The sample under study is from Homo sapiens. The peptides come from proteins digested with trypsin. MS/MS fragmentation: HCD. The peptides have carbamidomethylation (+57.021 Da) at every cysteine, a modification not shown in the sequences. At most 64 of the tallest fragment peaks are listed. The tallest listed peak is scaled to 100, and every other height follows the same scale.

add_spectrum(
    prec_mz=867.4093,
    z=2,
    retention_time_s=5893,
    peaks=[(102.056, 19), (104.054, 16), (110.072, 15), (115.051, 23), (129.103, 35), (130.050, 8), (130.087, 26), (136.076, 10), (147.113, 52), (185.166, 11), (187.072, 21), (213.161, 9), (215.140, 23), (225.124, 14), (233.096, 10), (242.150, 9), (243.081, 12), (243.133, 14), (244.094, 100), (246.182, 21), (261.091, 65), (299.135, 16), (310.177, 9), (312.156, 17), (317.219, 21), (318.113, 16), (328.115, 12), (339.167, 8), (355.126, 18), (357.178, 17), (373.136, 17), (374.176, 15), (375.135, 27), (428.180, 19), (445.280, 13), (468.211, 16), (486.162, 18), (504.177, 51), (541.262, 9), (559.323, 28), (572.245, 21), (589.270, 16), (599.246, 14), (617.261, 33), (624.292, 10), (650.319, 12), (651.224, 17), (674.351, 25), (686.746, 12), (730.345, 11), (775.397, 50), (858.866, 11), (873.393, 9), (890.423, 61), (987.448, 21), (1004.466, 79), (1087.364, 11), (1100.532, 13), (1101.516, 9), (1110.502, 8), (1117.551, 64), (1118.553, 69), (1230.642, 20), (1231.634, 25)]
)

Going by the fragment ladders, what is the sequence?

The precursor is at m/z 867.4093, its charge is 2+, and its neutral mass is 1732.804 Da.

y-ion series, C-terminus onward, starting at 19.018 (water plus a proton):
y1 147.113: +128.095 = K
y3 317.219: +170.106 = maybe A + V, or G + L/I; order not shown
y4 445.280: +128.061 = Q
y5 559.323: +114.043 = N
y6 674.351: +115.028 = D
y7 775.397: +101.046 = T
y8 890.423: +115.026 = tentatively D
y9 1004.466: +114.043 = N
y10 1117.551: +113.085 = L/I
y11 1230.642: +113.091 = L/I
Beyond the last y ion, up to the whole peptide (MH+): 503.17 = residues left unassigned

Reading the b ions from the N-terminus, with a proton (1.007) as the start:
b(n) 115.051: +114.044 = tentatively N, or G + G
b(n) 244.094: +129.043 = E
b(n) 375.135: +131.041 = M
b(n) 504.177: +129.042 = E
b(n) 617.261: +113.084 = L/I
b(n) 730.345: +113.084 = L/I

That gives [114.044]EMELLN[115.026]TDNQ[170.106]K; these steps do not settle the rest. Each L may be isoleucine.

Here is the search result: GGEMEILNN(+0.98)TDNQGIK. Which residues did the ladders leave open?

Gap 114.044 -> GG (114.043)
Gap 115.026 -> N(+0.98) (115.027)
Gap 170.106 -> GI (170.106)
The peptide's calculated mass is 1732.794 Da.

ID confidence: confident, 99%
Matched peaks:
ion	m/z
y1	147.113
y3	317.219
y4	445.280
y5	559.323
y6	674.351
y7	775.397
y8	890.423
y9	1004.466
y10	1117.551
y11	1230.642
b2	115.051
b3	244.094
b4	375.135
b5	504.177
b6	617.261
b7	730.345
y1-18	129.103
y1-17	130.087
y8-17	873.393
y9-17	987.448
y10-17	1100.532
b5-18	486.162
b6-18	599.246
a6	589.270
int(GE)	187.072
int(EI-28)	215.140
int(EI-18)	225.124
int(EM-28)	233.096
int(EM-18)	243.081
int(EI)	243.133
int(EM)	261.091
int(GEM)	318.113
int(MEI)	374.176
imm. E	102.056
imm. M	104.054
y10 isotope	1118.553